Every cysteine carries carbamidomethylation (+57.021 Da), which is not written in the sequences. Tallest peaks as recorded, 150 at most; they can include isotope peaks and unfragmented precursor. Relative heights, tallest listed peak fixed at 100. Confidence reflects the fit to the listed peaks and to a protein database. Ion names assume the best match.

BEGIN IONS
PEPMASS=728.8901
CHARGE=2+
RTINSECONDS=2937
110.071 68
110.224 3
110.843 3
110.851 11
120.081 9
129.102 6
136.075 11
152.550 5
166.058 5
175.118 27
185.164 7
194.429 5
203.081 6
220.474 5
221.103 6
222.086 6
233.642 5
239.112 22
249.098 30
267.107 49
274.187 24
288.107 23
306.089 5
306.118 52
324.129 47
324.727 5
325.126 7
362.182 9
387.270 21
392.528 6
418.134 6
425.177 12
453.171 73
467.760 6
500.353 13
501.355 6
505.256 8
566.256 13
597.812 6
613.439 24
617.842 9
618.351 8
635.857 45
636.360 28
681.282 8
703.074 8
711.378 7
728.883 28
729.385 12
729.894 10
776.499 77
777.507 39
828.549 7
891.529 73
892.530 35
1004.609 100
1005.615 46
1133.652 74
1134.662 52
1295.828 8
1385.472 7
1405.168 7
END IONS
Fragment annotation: 110.071 -> imm. H, 136.075 -> imm. Y, 175.118 -> y1, 239.112 -> int EH-28, 249.098 -> int EH-18, 267.107 -> int EH, 274.187 -> y2, 306.118 -> b3-18, 324.129 -> b3, 387.270 -> y3, 425.177 -> a4, 453.171 -> b4, 500.353 -> y4, 501.355 -> y4 isotope, 566.256 -> b5, 613.439 -> y5, 635.857 -> y10^2, 636.360 -> y10^2 isotope, 681.282 -> b6, 776.499 -> y6, 777.507 -> y6 isotope, 891.529 -> y7, 892.530 -> y7 isotope, 1004.609 -> y8, 1005.615 -> y8 isotope, 1133.652 -> y9, 1134.662 -> y9 isotope
Peptide call: GEHEIDYILLVR (high, 99%)
Chemical formula: C66H105N17O20
Calculated monoisotopic mass: 1455.7722 Da
Mass error: -4.5 ppm
Explained intensity: 80%

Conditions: The sample material stems from Homo sapiens. Precursor fragmentation: HCD.